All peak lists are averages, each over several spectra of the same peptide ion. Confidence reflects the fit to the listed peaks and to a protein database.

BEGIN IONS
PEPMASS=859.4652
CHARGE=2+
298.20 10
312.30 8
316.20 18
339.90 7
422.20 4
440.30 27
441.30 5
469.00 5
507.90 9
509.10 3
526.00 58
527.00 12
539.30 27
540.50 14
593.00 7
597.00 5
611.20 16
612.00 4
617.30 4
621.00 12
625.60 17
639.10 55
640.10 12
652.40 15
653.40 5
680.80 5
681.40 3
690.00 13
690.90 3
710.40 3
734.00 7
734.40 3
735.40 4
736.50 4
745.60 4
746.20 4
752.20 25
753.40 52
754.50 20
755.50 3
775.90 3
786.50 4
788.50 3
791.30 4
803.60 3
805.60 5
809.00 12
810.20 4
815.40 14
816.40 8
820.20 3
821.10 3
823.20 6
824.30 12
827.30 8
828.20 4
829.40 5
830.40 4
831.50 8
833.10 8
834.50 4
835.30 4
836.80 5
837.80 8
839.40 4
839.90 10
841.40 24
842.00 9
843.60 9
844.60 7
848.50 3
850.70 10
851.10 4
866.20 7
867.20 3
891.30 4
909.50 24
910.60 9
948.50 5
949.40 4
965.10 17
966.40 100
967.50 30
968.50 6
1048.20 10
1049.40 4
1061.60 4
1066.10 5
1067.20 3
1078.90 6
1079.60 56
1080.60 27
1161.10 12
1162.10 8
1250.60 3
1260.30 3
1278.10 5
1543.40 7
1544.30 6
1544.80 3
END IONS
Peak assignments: 440.30 y3+ | 539.30 y4+ | 652.40 y5+ | 753.40 y6+ | 909.50 y8+ | 966.40 y9+ | 1079.60 y10+ | 625.60 y12++ | 690.00 y13++ | 526.00 b5+ | 639.10 b6+ | 752.20 b7+ | 422.20 y3-H2O+ | 834.50 y7-H2O+ | 1061.60 y10-H2O+ | 734.40 b7-H2O+ | 791.30 b8-H2O+ | 848.50 b9-H2O+ | 611.20 a6+ | 850.70 prec-H2O++ | 527.00 b5+ M+1 | 640.10 b6+ M+1 | 653.40 y5+ M+1 | 754.50 y6+ M+1 | 910.60 y8+ M+1 | 967.50 y9+ M+1 | 1080.60 y10+ M+1
Hits:
1) Q(pyro)VEEGILGGVTLVQHR 0.99
PTMs: cyclisation to pyroglutamate on Q1
Chemical formula: C75H124N22O24
Calculated monoisotopic mass: 1716.9159 Da
Source protein: Probable thiamine biosynthetic bifunctional enzyme (thi4, P40386)
Protein's organism: Schizosaccharomyces pombe

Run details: The biological material was derived from Schizosaccharomyces pombe. Acquired with CID fragmentation. Fragments were measured at unit resolution, so match them within 0.5 m/z.